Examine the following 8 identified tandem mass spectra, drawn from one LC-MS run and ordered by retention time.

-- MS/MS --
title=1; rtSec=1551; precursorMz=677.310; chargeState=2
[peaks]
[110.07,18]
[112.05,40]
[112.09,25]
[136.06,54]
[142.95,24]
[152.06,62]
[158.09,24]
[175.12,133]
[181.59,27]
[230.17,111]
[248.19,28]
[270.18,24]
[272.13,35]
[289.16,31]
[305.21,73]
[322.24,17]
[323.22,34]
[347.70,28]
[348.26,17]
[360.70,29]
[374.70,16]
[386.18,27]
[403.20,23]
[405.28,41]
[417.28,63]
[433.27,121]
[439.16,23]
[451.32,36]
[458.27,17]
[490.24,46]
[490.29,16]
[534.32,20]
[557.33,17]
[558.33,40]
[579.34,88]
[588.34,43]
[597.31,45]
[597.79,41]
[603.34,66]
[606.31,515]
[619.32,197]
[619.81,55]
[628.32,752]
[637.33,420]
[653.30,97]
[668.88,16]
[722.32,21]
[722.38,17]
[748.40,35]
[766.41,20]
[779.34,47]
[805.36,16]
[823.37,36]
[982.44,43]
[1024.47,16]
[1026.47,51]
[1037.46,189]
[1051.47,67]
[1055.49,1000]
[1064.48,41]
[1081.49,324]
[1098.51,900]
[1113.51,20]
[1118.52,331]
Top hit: [+304.2071]-QTS[+79.9663]YSNNR - 0.98
Monoisotopic mass: 1352.6046 Da
Share of listed intensity explained: 23%
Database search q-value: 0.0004
Annotated peaks:
* 112.09 = immonium R-NH3
* 158.09 = y1-NH3
* 175.12 = y1
* 272.13 = y2-NH3
* 289.16 = y2
* 305.21 = intact tag
* 386.18 = y3-NH3
* 403.20 = y3
* 405.28 = a1
* 433.27 = b1
* 490.24 = y4
* 534.32 = b2
* 603.34 = b3-H3PO4
* 628.32 = p-H3PO4++
* 653.30 = y5
* 722.32 = y6-H3PO4
* 766.41 = b4-H3PO4
* 823.37 = y7-H3PO4

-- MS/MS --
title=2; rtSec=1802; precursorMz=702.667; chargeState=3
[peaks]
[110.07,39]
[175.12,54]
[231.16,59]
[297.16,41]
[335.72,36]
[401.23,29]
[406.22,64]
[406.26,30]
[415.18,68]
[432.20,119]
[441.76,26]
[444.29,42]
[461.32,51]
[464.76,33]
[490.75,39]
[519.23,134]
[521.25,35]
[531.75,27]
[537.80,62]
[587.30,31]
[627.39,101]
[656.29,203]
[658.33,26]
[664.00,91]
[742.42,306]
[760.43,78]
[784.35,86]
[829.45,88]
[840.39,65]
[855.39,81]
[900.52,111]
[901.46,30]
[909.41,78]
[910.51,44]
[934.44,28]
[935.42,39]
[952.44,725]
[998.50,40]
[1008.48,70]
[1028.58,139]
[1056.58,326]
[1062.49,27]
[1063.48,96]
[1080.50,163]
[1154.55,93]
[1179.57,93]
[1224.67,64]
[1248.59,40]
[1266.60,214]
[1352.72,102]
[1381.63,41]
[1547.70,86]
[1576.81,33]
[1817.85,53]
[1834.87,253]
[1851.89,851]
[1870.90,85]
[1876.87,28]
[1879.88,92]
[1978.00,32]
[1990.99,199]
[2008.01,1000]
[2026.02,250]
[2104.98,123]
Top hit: [+304.2071]-RPS[+79.9663]DSVQPAQHSPC[+57.0215]R - 0.99
Monoisotopic mass: 2104.9798 Da
Share of listed intensity explained: 50%
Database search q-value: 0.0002
Annotated peaks:
* 110.07 = immonium H
* 175.12 = y1
* 231.16 = b1++
* 297.16 = internal QPA
* 415.18 = y3-NH3
* 432.20 = y3
* 461.32 = b1
* 464.76 = b6-H3PO4++
* 519.23 = y4
* 521.25 = internal PAQHS
* 531.75 = y9-H2O++
* 627.39 = b3-H3PO4
* 656.29 = y5
* 742.42 = b4-H3PO4
* 784.35 = y6
* 829.45 = b5-H3PO4
* 840.39 = b4
* 855.39 = y7
* 909.41 = b5-H2O
* 934.44 = y8-H2O
* 935.42 = y8-NH3
* 952.44 = y8
* 1008.48 = b6-H2O
* 1056.58 = b7-H3PO4
* 1062.49 = y9-H2O
* 1063.48 = y9-NH3
* 1080.50 = y9
* 1154.55 = b7
* 1179.57 = y10
* 1224.67 = b9-H3PO4
* 1248.59 = y11-H2O
* 1266.60 = y11
* 1352.72 = b10-H3PO4
* 1381.63 = y12
* 1547.70 = y14-H3PO4
* 1576.81 = b12-H3PO4

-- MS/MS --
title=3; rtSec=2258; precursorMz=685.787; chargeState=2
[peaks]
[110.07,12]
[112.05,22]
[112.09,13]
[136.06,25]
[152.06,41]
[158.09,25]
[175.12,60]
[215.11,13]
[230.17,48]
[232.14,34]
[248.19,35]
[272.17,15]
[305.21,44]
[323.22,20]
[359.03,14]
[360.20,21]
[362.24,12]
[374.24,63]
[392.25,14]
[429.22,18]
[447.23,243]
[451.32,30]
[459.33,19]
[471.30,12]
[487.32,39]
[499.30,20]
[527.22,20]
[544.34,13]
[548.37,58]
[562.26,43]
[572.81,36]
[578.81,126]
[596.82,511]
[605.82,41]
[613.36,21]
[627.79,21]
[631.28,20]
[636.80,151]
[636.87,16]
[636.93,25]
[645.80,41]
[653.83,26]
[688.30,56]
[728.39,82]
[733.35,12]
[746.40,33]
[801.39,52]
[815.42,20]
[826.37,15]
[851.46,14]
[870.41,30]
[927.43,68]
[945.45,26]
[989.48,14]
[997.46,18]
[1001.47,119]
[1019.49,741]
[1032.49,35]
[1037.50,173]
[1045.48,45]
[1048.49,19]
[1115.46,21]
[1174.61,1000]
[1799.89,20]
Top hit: [+304.2071]-S[+79.9663]IGS[+79.9663]DSQGR - 0.99
Monoisotopic mass: 1369.5601 Da
Share of listed intensity explained: 18%
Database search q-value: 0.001
Annotated peaks:
* 112.09 = immonium R-NH3
* 158.09 = y1-NH3
* 175.12 = y1
* 215.11 = y2-NH3
* 232.14 = y2
* 305.21 = intact tag
* 360.20 = y3
* 429.22 = y4-H2O
* 447.23 = y4
* 487.32 = b2-H3PO4
* 544.34 = b3-H3PO4
* 562.26 = y5
* 631.28 = y6-H3PO4
* 636.80 = p-H3PO4++
* 688.30 = y7-H3PO4
* 801.39 = y8-H3PO4
* 826.37 = b5-H3PO4

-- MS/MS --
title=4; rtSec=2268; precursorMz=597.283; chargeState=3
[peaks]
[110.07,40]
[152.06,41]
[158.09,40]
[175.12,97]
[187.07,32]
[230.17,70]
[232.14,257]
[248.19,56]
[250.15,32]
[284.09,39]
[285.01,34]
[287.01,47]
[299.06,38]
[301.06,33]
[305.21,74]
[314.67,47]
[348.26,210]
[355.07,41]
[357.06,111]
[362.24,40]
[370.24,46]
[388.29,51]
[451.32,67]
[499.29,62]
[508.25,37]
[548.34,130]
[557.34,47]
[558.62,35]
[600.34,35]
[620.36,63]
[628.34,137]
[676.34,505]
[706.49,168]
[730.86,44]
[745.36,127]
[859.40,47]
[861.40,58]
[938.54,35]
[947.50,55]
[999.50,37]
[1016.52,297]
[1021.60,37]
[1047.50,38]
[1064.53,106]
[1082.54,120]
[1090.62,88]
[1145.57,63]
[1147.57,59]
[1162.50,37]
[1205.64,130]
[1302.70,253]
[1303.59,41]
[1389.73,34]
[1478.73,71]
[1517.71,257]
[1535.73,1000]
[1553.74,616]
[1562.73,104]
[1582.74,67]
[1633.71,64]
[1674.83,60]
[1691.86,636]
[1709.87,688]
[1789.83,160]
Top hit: [+304.2071]-GHEYRS[+79.9663]PAFEGR - 0.99
Monoisotopic mass: 1788.8269 Da
Share of listed intensity explained: 27%
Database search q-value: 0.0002
Annotated peaks:
* 110.07 = immonium H
* 158.09 = y1-NH3
* 175.12 = y1
* 232.14 = y2
* 250.15 = b2++
* 305.21 = intact tag
* 314.67 = b3++
* 362.24 = b1
* 499.29 = b2
* 508.25 = y4
* 600.34 = a3
* 628.34 = b3
* 676.34 = y6
* 730.86 = b10-H3PO4++
* 745.36 = y7-H3PO4
* 947.50 = b5
* 1016.52 = b6-H3PO4
* 1064.53 = y9-H3PO4
* 1162.50 = y9
* 1789.83 = p

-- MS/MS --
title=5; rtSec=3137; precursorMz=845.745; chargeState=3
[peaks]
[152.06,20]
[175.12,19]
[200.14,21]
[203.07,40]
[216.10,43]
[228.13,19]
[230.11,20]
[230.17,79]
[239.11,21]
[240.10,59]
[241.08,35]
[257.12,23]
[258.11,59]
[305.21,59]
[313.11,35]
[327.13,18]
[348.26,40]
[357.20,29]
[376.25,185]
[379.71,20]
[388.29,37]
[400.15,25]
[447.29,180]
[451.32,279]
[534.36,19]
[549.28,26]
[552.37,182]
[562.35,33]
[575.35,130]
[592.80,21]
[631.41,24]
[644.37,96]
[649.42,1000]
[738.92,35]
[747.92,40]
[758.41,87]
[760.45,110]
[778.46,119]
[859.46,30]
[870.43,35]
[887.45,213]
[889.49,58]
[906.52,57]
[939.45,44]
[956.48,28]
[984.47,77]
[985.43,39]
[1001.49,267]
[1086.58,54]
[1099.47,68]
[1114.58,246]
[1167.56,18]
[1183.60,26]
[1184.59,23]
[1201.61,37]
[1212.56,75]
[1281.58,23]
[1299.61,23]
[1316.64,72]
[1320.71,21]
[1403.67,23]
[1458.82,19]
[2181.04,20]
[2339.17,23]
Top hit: [+304.2071]-AAQS[+79.9663]NENLSDSQQEPTK[+304.2071] - 0.99
Monoisotopic mass: 2534.2147 Da
Share of listed intensity explained: 81%
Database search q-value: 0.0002
Annotated peaks:
* 200.14 = internal NL-CO
* 203.07 = internal SD
* 216.10 = internal SQ
* 228.13 = internal NL
* 230.11 = internal QE-CO
* 240.10 = internal QE-H2O
* 257.12 = internal QQ
* 258.11 = internal QE
* 305.21 = intact tag
* 348.26 = a1
* 376.25 = b1
* 447.29 = b2
* 451.32 = y1
* 534.36 = y2-H2O
* 552.37 = y2
* 575.35 = b3
* 631.41 = y3-H2O
* 644.37 = b4-H3PO4
* 649.42 = y3
* 758.41 = b5-H3PO4
* 760.45 = y4-H2O
* 778.46 = y4
* 887.45 = b6-H3PO4
* 889.49 = y5-NH3
* 906.52 = y5
* 985.43 = b6
* 1001.49 = b7-H3PO4
* 1099.47 = b7
* 1114.58 = b8-H3PO4
* 1201.61 = b9-H3PO4
* 1212.56 = b8
* 1281.58 = b9-H2O
* 1316.64 = b10-H3PO4
* 1403.67 = b11-H3PO4

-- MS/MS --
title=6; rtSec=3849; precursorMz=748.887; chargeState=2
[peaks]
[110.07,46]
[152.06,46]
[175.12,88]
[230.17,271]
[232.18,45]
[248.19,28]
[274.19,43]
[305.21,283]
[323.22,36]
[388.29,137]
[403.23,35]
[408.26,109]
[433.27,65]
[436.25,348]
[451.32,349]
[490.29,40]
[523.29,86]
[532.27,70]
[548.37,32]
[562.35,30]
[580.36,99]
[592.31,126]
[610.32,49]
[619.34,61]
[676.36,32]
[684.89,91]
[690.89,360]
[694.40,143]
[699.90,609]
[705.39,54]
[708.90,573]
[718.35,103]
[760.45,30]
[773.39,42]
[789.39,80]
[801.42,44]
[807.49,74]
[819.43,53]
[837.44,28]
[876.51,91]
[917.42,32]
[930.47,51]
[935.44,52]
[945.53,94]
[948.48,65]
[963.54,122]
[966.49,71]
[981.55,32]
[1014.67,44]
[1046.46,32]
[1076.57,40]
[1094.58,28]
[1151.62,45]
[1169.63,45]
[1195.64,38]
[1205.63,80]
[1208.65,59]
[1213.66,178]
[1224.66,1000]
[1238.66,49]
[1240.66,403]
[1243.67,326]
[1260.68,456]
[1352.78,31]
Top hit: [+304.2071]-MSS[+79.9663]LNEK[+304.2071] - 0.99
Monoisotopic mass: 1495.7603 Da
Share of listed intensity explained: 33%
Annotated peaks:
* 305.21 = intact tag
* 408.26 = a1
* 436.25 = b1
* 451.32 = y1
* 523.29 = b2
* 562.35 = y2-H2O
* 580.36 = y2
* 592.31 = b3-H3PO4
* 694.40 = y3
* 699.90 = p-H3PO4++
* 705.39 = b4-H3PO4
* 807.49 = y4
* 819.43 = b5-H3PO4
* 876.51 = y5-H3PO4
* 917.42 = b5
* 948.48 = b6-H3PO4
* 963.54 = y6-H3PO4
* 1046.46 = b6

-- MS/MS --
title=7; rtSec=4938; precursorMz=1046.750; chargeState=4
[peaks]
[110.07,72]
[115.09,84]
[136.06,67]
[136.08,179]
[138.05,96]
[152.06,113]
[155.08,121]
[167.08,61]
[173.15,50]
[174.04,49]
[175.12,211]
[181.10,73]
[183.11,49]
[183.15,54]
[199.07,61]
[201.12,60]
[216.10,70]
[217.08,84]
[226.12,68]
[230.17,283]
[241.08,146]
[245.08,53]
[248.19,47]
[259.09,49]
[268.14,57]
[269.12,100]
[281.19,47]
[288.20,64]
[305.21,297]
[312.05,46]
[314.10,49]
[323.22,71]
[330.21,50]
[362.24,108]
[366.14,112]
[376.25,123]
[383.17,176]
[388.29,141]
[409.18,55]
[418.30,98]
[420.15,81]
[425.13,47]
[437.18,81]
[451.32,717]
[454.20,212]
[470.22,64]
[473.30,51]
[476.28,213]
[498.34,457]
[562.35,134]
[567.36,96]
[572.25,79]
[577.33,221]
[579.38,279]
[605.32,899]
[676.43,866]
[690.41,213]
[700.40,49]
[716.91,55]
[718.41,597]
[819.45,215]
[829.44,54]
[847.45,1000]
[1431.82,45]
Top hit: [+304.2071]-GNEIEPGNNAYGSQSDTDASELTSEESK[+304.2071]S[+79.9663]PLIR - 0.85
Monoisotopic mass: 4182.9727 Da
Share of listed intensity explained: 51%
Annotated peaks:
* 136.08 = immonium Y
* 175.12 = y1
* 269.12 = internal PGN
* 288.20 = y2
* 305.21 = intact tag
* 362.24 = b1
* 383.17 = internal PGNN
* 454.20 = internal PGNNA
* 476.28 = b2
* 498.34 = y4
* 567.36 = y5-H3PO4
* 577.33 = a3
* 605.32 = b3
* 690.41 = a4
* 700.40 = b4-H2O
* 718.41 = b4
* 819.45 = a5
* 829.44 = b5-H2O
* 847.45 = b5
* 1431.82 = y10-H3PO4

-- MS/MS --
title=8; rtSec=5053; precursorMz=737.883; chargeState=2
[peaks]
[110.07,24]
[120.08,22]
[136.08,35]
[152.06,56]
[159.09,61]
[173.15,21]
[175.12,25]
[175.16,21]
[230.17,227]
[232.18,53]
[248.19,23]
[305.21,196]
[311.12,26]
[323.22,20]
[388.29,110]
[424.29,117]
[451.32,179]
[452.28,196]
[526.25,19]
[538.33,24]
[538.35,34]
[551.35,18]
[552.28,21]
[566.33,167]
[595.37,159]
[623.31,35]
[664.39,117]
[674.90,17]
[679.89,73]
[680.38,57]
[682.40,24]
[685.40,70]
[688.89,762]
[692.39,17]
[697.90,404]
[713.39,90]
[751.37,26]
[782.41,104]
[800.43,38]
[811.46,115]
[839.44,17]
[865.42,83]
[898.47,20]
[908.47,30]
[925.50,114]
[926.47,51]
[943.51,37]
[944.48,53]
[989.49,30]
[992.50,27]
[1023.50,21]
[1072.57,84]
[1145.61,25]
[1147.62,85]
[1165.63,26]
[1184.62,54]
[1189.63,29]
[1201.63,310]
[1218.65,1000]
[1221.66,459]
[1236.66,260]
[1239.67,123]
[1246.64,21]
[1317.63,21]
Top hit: [+304.2071]-FNFS[+79.9663]GSK[+304.2071] - 0.99
Monoisotopic mass: 1473.7514 Da
Share of listed intensity explained: 37%
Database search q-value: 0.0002
Annotated peaks:
* 120.08 = immonium F
* 305.21 = intact tag
* 424.29 = a1
* 451.32 = y1
* 452.28 = b1
* 538.33 = a2
* 538.35 = y2
* 566.33 = b2
* 595.37 = y3
* 664.39 = y4-H3PO4
* 685.40 = a3
* 688.89 = p-H3PO4++
* 713.39 = b3
* 782.41 = b4-H3PO4
* 811.46 = y5-H3PO4
* 839.44 = b5-H3PO4
* 925.50 = y6-H3PO4
* 926.47 = b6-H3PO4

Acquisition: Species of origin: Mus musculus. Digestion enzyme: trypsin. These spectra were measured on Orbitrap Fusion Lumos.